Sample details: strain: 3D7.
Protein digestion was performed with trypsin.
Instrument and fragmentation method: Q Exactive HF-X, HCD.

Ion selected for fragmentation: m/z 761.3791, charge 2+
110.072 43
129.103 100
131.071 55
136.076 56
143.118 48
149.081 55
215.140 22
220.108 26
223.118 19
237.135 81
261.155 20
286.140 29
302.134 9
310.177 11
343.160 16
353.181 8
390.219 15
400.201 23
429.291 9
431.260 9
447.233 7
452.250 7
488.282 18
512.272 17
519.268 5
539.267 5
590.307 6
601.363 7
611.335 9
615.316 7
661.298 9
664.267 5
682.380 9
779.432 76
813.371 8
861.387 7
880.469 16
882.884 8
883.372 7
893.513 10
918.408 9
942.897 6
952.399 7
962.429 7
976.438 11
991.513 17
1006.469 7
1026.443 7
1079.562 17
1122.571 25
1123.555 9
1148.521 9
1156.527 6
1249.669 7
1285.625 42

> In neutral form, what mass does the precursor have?
Subtract 1.00728 from the m/z and multiply the result by 2: 1520.744 Da.

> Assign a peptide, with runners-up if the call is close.
VHYMNEFLGGINK
Match confidence: 99%

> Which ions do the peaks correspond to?
110.072 (immonium H); 129.103 (y1-H2O); 136.076 (immonium Y); 237.135 (b2); 261.155 (y2); 400.201 (b3); 431.260 (y4); 488.282 (y5); 601.363 (y6); 991.513 (y9); 1122.571 (y10); 1148.521 (b10); 1285.625 (y11)

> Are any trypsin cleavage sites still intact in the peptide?
It has none.

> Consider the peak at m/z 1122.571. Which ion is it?
Peak m/z 1122.571 -> y10: the last 10 residues (MNEFLGGINK), charge 1+.

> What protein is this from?
Exportin-7, putative (PF3D7_0910100, C0H530), residues 306 to 318.